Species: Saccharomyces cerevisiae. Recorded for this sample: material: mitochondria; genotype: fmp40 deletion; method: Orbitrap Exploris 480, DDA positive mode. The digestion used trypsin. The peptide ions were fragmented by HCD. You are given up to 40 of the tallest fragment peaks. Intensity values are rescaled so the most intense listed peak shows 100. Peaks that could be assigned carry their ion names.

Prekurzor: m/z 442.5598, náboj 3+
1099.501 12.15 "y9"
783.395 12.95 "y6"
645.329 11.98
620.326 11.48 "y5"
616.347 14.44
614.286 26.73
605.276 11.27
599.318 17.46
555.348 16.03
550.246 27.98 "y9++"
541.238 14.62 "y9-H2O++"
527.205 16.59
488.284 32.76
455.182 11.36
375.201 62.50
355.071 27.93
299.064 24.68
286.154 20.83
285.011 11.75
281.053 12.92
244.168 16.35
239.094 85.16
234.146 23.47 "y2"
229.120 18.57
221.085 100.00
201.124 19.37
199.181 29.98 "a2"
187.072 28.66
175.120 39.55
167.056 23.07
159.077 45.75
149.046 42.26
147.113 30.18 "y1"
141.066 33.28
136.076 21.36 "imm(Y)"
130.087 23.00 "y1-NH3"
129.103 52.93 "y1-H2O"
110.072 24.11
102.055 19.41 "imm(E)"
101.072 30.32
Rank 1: IIDSNYKEESK
P(correct): 0.99
Calculated mass: 1324.6511 Da
Precursor mass error: +4.9 ppm
Intensity explained: 25%
From protein: Protein SSO2 (SSO2, P39926)
Protein positions: 135-145
Species: Saccharomyces cerevisiae
Order not fixed by the main ion series: D3-N5, K7-E9